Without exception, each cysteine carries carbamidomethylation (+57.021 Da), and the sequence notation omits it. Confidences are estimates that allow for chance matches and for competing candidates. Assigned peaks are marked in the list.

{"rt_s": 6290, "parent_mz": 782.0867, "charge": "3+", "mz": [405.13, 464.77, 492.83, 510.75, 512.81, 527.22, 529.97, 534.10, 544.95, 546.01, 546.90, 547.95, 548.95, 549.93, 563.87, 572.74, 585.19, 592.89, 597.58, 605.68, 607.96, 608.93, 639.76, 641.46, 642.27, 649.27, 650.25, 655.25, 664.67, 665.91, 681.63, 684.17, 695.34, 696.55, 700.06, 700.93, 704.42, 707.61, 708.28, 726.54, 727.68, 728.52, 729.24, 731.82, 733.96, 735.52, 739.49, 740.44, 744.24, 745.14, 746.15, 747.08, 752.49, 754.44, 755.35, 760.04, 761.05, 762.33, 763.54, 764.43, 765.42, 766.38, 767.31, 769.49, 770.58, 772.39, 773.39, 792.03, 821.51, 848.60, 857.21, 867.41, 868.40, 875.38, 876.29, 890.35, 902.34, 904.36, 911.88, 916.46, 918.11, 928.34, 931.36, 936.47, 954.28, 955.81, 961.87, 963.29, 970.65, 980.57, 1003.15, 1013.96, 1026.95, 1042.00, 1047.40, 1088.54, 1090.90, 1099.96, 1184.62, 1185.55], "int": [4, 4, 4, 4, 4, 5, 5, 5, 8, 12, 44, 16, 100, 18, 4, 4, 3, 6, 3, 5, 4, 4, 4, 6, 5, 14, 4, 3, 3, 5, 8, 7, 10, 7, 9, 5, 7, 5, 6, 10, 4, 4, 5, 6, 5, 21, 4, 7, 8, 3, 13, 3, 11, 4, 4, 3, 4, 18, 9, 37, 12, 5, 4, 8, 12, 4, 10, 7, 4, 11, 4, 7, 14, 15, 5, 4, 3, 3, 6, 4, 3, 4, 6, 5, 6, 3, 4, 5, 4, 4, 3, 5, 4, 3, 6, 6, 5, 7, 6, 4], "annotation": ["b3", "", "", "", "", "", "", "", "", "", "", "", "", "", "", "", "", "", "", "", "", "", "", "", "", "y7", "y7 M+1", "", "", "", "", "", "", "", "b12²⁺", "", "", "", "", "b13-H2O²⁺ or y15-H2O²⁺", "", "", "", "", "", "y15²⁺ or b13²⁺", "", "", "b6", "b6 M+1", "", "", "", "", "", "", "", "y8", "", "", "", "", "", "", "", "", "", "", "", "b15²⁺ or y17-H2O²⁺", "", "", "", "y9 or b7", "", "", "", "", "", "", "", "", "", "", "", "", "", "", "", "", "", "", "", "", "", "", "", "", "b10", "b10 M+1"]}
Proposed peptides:
1. QYLPELMPLVVDALLDGGSVSK	90%
Modifications: none
Molecular formula: C106H174N24O33S
Calculated monoisotopic mass: 2343.2396 Da
Observed mass: 2343.238 Da

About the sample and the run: The digestion used trypsin. Dissociation method: CID. Fragment m/z values are accurate only to about 0.5.